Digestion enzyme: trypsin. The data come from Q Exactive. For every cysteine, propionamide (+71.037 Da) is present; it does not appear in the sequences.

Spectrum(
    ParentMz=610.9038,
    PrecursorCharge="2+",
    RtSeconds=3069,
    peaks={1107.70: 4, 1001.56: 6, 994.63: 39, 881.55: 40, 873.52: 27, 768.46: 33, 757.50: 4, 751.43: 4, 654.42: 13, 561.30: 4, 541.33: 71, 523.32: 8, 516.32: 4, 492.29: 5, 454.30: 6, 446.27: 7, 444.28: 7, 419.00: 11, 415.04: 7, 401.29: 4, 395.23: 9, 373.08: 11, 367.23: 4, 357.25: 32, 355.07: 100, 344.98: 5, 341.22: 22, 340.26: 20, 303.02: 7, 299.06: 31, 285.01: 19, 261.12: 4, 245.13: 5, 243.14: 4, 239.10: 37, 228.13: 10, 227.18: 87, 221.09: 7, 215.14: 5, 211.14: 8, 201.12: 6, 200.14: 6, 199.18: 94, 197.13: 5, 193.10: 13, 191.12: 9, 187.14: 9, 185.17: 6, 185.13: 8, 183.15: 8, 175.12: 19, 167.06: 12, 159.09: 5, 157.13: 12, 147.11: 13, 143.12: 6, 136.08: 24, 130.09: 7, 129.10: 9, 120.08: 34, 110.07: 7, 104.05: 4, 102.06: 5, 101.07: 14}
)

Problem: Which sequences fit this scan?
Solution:
1. LLLLNIPSPIK	0.99

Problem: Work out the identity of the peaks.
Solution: 147.11 = y1, 357.25 = y3, 444.28 = y4, 541.33 = y5, 654.42 = y6, 768.46 = y7, 881.55 = y8, 994.63 = y9, 227.18 = b2, 340.26 = b3, 129.10 = y1-18, 130.09 = y1-17, 523.32 = y5-18, 751.43 = y7-17, 199.18 = a2, 183.15 = int. IP-28, 200.14 = int. LN-28, 211.14 = int. IP, 228.13 = int. LN, 341.22 = int. LLN, 395.23 = int. IPSP, 454.30 = int. LLLN

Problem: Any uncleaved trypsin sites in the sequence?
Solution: Missed sites: 0.

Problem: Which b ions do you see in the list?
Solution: b2 and b3.

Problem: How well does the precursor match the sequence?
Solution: The calculated m/z is 610.9025, so the error is +2.2 ppm.

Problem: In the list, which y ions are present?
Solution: y1, y3, y4, y5, y6, y7, y8 and y9.